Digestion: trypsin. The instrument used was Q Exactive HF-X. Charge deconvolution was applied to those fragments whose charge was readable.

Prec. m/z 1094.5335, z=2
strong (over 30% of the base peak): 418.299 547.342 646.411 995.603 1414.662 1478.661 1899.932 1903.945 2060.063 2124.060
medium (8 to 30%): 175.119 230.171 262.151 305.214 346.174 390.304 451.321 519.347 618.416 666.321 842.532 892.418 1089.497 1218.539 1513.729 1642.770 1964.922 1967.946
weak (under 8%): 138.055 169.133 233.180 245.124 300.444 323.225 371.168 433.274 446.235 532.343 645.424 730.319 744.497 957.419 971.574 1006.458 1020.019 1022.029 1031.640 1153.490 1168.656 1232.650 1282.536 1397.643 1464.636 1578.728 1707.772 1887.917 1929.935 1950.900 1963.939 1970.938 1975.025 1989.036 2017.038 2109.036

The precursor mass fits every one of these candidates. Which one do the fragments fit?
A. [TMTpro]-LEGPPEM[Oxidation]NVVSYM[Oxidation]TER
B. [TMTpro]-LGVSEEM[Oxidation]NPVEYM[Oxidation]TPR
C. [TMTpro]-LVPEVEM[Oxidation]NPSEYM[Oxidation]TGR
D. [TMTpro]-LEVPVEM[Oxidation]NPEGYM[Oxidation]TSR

[TMTpro]-LEVPVEM[Oxidation]NPEGYM[Oxidation]TSR, option D.

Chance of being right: 0.99
Ion assignments: {"y(1)": 175.119, "y(2)-NH3": 245.124, "y(2)": 262.151, "intact tag": 305.214, "y(3)-NH3": 346.174, "a(1)": 390.304, "b(1)": 418.299, "y(4)-CH4SO": 446.235, "a(2)": 519.347, "b(2)": 547.342, "a(3)": 618.416, "b(3)": 646.411, "y(6)-CH4SO": 666.321, "y(6)": 730.319, "b(5)": 842.532, "y(8)-CH4SO": 892.418, "b(6)": 971.574, "y(9)-CH4SO": 1006.458, "y(10)-CH4SO": 1153.490, "b(8)-CH4SO": 1168.656, "b(8)": 1232.650, "y(11)-CH4SO": 1282.536, "y(13)-CH4SO": 1478.661}